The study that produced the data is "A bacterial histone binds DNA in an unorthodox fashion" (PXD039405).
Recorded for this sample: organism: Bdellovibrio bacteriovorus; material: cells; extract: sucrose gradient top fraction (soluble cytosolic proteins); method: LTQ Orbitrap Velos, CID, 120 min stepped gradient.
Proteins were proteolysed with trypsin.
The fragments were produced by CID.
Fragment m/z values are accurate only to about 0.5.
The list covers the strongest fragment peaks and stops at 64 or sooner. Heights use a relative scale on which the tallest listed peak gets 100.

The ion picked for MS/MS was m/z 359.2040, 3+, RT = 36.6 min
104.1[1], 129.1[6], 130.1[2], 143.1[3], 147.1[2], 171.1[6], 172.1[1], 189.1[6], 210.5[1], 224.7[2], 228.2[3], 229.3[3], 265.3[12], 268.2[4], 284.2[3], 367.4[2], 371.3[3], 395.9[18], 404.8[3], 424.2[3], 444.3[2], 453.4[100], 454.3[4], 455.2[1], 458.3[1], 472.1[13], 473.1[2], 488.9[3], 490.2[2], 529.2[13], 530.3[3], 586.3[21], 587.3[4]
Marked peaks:
- y3, 371.3
- y8^2, 404.8
- y9^2, 453.4
- y10^2, 488.9
- b2, 171.1
- b3, 268.2
- y8-H2O^2, 395.9
- a2, 143.1
ID: VAPGGVHSPVR
Estimated confidence: high
Molecular formula: C47H78N16O13
Theoretical neutral mass: 1074.5934 Da
Share of listed intensity explained: 55%
Bond coverage: 4 of 10
Species: Bdellovibrio bacteriovorus
Stretches of unproven order: G4-S8, P9-R11